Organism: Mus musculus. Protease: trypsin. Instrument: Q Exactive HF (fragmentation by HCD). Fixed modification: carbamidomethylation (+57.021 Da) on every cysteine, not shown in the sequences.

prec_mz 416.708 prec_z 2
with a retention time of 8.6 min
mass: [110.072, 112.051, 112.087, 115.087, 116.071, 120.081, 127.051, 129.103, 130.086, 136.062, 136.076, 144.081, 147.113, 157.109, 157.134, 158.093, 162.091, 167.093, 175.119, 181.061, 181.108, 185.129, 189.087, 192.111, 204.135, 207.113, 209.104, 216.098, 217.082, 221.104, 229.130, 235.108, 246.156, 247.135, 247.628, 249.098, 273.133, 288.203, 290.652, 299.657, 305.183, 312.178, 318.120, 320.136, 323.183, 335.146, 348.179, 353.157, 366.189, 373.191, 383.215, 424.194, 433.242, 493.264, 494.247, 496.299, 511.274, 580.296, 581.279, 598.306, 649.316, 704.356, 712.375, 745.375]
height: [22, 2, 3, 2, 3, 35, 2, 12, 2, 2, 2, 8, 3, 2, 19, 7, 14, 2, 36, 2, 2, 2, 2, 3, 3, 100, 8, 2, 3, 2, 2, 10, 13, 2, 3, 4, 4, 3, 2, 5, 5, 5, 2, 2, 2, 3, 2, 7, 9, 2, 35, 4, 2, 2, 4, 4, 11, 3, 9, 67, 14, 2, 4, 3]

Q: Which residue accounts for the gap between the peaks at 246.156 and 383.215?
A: Observed 137.059, residue mass 137.059, matched to histidine (H).

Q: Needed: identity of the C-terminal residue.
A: R, arginine.

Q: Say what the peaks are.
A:
a2: 207.113
y5: 598.306
y1: 175.119
Imm-F: 120.081
y3: 383.215
Imm-H: 110.072
y2: 246.156
y4: 511.274
b2: 235.108
y3-NH3: 366.189
y5-NH3: 581.279
internal HA: 209.104
internal SQH: 353.157
y1-NH3: 158.093
y5++: 299.657
y4-NH3: 494.247
internal SQHA: 424.194
internal SQH-H2O: 335.146
y5-H2O: 580.296
y4-NH3++: 247.628
y6: 745.375
Imm-R-NH3: 112.087
internal SQ: 216.098
y5-H2O++: 290.652
y6++: 373.191
internal HA-CO: 181.108
y4-H2O: 493.264
y2-NH3: 229.130
y1-H2O: 157.109

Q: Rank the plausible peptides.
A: SFSQHAR (0.99)

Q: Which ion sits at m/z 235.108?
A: m/z 235.108 = b2; the first 2 residues (SF), charge 1+.